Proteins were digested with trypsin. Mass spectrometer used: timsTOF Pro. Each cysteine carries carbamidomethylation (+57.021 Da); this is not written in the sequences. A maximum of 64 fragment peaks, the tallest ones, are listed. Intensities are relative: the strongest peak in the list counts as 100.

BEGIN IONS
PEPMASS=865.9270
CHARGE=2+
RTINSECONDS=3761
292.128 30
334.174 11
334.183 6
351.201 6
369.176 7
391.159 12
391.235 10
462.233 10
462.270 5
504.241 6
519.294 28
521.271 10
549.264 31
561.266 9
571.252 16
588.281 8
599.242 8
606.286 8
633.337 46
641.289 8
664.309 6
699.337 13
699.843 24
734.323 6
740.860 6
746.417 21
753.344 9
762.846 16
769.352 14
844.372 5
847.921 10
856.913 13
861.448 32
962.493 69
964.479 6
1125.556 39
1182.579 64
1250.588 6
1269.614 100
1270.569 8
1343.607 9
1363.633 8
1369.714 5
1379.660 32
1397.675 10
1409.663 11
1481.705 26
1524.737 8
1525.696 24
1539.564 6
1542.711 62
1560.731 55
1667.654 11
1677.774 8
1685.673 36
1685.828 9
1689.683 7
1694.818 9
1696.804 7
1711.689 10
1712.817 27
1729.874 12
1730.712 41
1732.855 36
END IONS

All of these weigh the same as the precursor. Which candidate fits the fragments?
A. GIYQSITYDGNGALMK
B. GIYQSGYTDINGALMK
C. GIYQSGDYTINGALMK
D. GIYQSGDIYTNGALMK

B, which is GIYQSGYTDINGALMK. Matched b and y ions stand at 12 for A, 18 for B, 15 for C and 14 for D.

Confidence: 0.99
Ion assignments:
391.235 y3
462.270 y4
519.294 y5
633.337 y6
746.417 y7
861.448 y8
962.493 y9
1125.556 y10
1182.579 y11
1269.614 y12
1397.675 y13
699.337 y13++
1560.731 y14
334.174 b3
462.233 b4
549.264 b5
606.286 b6
769.352 b7
1379.660 y13-H2O
1542.711 y14-H2O
588.281 b6-H2O
521.271 a5
856.913 prec-H2O++
292.128 internal YQ